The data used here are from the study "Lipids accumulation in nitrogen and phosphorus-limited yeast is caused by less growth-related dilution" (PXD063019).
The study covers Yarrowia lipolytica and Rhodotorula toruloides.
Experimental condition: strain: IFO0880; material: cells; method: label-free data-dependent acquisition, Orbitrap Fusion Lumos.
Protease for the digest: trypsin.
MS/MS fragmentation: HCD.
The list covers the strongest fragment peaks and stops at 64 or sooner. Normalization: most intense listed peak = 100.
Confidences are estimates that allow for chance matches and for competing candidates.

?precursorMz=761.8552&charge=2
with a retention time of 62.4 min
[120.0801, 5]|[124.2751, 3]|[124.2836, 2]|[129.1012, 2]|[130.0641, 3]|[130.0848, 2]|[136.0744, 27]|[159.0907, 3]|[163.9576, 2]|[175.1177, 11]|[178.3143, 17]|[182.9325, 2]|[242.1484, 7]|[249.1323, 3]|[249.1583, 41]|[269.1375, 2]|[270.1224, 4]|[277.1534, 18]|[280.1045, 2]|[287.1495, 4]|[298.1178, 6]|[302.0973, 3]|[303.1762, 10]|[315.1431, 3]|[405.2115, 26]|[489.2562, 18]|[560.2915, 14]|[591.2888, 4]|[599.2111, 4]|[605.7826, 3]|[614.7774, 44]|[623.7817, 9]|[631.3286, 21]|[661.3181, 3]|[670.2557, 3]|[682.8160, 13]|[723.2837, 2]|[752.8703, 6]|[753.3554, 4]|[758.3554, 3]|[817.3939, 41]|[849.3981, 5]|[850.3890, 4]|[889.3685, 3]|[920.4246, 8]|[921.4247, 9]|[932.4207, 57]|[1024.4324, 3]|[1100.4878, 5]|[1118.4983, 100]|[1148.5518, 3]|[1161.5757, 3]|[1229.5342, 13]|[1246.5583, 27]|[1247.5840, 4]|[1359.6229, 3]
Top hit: YLQWDGEAAWQR (99%)
Modified residues: none
Share of listed intensity explained: 78%
Taxon: Rhodotorula toruloides
Precursor neutral mass: 1521.696 Da
Residues the ladder does not order: G6-E7
Matched peaks: 175.1177 y1+, 303.1762 y2+, 489.2562 y3+, 560.2915 y4+, 631.3286 y5+, 817.3939 y7+, 932.4207 y8+, 1118.4983 y9+, 1246.5583 y10+, 623.7817 y10++, 1359.6229 y11+, 277.1534 b2+, 405.2115 b3+, 591.2888 b4+, 1100.4878 y9-H2O+, 1229.5342 y10-NH3+, 614.7774 y10-H2O++, 249.1583 a2+, 242.1484 LQ internal, 287.1495 QW-CO internal, 302.0973 DGE internal, 315.1431 QW internal, 136.0744 immonium Y, 159.0907 immonium W